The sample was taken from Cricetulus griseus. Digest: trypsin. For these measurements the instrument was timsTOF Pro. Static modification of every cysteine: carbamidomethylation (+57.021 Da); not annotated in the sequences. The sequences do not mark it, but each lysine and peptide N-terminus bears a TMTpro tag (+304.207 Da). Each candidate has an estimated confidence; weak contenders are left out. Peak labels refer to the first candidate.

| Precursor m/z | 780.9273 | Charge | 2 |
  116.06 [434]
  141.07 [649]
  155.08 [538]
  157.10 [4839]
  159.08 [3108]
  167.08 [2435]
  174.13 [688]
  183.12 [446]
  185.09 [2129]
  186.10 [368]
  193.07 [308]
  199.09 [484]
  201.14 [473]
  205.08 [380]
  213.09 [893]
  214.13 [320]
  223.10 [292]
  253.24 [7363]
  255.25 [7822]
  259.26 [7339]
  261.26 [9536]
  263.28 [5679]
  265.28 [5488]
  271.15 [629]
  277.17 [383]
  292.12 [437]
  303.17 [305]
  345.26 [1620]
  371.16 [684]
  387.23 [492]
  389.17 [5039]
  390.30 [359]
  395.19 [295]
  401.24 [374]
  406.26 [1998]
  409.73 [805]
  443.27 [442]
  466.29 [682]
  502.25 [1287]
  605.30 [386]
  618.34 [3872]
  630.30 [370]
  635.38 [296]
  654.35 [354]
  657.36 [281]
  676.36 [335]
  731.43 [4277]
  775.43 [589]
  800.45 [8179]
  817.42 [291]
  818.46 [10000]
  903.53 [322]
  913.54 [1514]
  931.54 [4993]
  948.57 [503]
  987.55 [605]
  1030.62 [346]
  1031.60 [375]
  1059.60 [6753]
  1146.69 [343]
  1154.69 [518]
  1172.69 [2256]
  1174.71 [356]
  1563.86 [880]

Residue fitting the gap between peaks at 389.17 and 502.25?
Between the peaks lies a gap of 113.08, matching leucine or isoleucine (L/I), for which the residue mass is 113.08.

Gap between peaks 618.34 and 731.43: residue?
The spacing of 113.09 matches leucine or isoleucine (L/I), whose residue mass is 113.08.

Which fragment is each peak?
ion	m/z
y2	205.08
y3	292.12
y4	389.17
y5	502.25
b1	406.26
b3	618.34
b4	731.43
b5	818.46
b6	931.54
b7	1059.60
b8	1172.69
y4-H2O	371.16
b5-H2O	800.45
b6-H2O	913.54
a7	1031.60
internal PS-CO	157.10
internal PS-H2O	167.08
internal PS	185.09
internal PD	213.09
internal PDLSIQ	654.35

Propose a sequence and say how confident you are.
TPDLSIQLPSAD [99%]

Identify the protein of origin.
Protein AHNAK2 isoform X2 (Ahnak2, A0A9J7FZR3), residues 840 to 851 (not unique: other genes encoding it, 1).

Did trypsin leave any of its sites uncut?
No missed cleavages.

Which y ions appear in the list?
y2, y3, y4 and y5.